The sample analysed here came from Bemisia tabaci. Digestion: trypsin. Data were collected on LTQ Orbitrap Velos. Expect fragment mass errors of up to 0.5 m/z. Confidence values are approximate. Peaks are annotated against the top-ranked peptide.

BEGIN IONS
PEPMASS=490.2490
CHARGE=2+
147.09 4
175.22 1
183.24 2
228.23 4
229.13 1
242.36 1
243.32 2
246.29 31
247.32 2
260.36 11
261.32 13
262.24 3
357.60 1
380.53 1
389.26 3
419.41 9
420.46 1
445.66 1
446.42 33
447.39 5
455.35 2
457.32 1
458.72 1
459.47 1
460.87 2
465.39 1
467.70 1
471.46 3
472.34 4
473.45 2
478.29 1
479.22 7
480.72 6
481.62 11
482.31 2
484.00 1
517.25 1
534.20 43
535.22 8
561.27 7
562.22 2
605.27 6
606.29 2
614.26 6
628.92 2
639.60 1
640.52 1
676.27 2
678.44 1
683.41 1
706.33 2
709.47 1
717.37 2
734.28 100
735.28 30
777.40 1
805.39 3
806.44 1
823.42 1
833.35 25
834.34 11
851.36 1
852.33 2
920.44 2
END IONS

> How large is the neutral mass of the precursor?
First m/z − 1.00728, then × 2: 978.483 Da.

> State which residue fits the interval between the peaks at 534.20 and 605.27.
Gap: 71.07 | Match: alanine (A) | Residue mass: 71.04

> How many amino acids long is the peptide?
The peptide has 8 residues.

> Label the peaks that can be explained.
{"y1 +K": 147.09, "y2 +V": 246.29, "y4 +AE": 446.42, "y5 +D": 561.27, "b4": 534.20, "b5 +A": 605.27, "b6 +E": 734.28, "b7 +V": 833.35, "y2-H2O": 228.23, "b6-NH3": 717.37, "y4 M+1": 447.39, "b4 M+1": 535.22, "y5 M+1": 562.22, "b5 M+1": 606.29, "b6 M+1": 735.28, "b7 M+1": 834.34}

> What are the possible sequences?
1) RFDDAEVK [0.90]

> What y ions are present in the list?
y1, y2, y4 and y5.

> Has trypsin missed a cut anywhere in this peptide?
Cleavage was missed after R1, for a total of 1.